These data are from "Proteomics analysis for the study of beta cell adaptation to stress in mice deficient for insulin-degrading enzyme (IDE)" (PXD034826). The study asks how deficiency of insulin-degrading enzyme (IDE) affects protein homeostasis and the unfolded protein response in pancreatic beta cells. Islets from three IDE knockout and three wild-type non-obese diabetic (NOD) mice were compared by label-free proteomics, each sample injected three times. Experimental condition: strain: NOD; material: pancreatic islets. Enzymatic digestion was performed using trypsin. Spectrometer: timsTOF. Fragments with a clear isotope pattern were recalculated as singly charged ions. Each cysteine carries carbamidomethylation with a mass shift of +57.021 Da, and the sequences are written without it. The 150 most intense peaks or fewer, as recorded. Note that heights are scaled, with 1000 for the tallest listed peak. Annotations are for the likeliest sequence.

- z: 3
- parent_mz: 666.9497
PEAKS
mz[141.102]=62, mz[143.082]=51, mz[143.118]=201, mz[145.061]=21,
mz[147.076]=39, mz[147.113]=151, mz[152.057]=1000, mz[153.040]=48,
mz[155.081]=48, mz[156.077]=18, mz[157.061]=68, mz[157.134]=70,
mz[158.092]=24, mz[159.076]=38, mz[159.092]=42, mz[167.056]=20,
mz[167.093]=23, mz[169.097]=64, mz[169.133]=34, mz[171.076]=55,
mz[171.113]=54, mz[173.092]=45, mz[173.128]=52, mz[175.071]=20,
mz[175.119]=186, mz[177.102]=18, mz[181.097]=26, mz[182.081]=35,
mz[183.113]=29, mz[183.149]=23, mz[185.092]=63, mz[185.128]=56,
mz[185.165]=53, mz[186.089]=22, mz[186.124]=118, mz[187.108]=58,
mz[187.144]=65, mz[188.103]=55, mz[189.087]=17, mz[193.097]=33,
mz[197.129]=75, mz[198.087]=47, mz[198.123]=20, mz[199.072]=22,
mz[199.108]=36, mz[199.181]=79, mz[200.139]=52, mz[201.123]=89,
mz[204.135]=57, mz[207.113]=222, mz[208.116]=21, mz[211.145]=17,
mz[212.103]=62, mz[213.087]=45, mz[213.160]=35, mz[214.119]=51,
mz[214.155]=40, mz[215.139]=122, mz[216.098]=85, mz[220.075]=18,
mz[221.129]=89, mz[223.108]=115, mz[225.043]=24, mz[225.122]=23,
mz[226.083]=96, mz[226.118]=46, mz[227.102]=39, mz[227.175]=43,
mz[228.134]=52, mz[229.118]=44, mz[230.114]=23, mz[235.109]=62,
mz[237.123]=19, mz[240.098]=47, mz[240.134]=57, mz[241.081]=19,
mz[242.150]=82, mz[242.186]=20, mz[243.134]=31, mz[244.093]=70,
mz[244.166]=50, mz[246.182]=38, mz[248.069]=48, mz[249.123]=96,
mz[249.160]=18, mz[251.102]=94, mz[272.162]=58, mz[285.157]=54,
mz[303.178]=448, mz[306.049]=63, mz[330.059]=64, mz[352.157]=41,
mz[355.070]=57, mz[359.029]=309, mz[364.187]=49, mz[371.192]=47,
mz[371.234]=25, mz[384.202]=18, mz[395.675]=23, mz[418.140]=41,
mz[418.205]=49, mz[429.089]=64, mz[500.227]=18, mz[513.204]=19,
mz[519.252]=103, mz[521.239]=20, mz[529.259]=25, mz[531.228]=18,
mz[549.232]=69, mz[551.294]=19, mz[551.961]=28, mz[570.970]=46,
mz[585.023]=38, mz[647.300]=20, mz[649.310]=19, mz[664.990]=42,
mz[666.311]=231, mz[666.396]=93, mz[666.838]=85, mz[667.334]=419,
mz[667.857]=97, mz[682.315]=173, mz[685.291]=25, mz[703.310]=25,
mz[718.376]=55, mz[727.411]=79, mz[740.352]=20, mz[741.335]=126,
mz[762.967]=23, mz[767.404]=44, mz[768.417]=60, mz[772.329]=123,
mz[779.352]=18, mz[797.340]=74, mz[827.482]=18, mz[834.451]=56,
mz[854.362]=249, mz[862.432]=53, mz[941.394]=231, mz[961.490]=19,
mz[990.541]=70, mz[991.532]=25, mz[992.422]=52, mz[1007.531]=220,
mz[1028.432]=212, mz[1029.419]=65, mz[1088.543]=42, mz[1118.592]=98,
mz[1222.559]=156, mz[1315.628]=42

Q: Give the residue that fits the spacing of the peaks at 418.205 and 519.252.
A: Difference 101.047, in line with threonine (T) (residue mass 101.048).

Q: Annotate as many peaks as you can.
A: y1 (175.119); y2 (303.178); y3 (418.205); y4 (519.252); y5 (682.315); y6 (797.340); y7 (854.362); y8 (941.394); y9 (1028.432); b2 (248.069); b5 (549.232); y1-17 (158.092); b4-18 (418.140); b5-18 (531.228); b7-18 (703.310); a2 (220.075); a5 (521.239)

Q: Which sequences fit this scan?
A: CSSTLATSYSSGDYTDQR
ID confidence: 99%

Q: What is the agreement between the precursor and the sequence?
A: The error is 0.0 ppm relative to the theoretical m/z of 666.9497.

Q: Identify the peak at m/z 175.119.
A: At m/z 175.119 the ion is y1, which denotes the last residue (R), charge 1+.